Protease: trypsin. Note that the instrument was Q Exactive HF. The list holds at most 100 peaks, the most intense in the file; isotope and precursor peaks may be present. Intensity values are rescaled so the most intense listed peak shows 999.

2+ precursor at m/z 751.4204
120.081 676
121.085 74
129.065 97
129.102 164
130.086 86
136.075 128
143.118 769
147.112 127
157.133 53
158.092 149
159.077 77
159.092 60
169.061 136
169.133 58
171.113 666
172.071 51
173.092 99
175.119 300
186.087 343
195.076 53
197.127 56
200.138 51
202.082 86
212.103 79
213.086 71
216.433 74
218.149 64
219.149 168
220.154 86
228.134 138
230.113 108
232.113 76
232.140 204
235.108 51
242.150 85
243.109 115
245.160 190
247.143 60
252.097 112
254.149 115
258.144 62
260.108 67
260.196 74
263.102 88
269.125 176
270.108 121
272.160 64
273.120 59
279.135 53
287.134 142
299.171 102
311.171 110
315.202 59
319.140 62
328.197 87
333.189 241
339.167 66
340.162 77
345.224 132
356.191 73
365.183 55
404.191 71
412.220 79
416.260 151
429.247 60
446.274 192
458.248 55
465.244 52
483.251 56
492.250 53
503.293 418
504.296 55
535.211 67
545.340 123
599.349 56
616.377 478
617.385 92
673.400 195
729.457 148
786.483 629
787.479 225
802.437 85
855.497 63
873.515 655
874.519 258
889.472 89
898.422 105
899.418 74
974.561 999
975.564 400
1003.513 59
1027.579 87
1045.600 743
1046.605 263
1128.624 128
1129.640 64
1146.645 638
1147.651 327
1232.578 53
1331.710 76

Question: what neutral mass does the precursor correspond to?
First m/z − 1.00728, then × 2: 1500.826 Da.

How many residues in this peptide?
Residues: 16.

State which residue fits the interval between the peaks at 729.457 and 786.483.
The gap amounts to 57.026; the matching residue is glycine (G) at residue mass 57.021.

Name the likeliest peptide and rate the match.
GLGQTATSGIISALGR (0.99)

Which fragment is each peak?
143.118 (a2), 158.092 (y1-NH3), 159.077 (int(SA)), 171.113 (b2), 173.092 (int(TA)), 175.119 (y1), 186.087 (int(GQ)), 200.138 (a3), 212.103 (int(QT-H2O)), 228.134 (b3), 230.113 (int(QT)), 232.140 (y2), 242.150 (int(ALG)), 254.149 (int(ISA-H2O)), 258.144 (int(SGI)), 269.125 (int(GQT-H2O)), 272.160 (int(ISA)), 287.134 (int(GQT)), 299.171 (int(LGQ)), 328.197 (y3-NH3), 339.167 (b4-NH3), 345.224 (y3), 356.191 (b4), 416.260 (y4), 503.293 (y5), 504.296 (y5+i), 599.349 (y6-NH3), 616.377 (y6), 617.385 (y6+i), 729.457 (y7), 786.483 (y8), 855.497 (y9-H2O), 873.515 (y9), 874.519 (y9+i), 974.561 (y10), 975.564 (y10+i), 1027.579 (y11-H2O), 1045.600 (y11), 1046.605 (y11+i), 1128.624 (y12-H2O), 1146.645 (y12), 1147.651 (y12+i)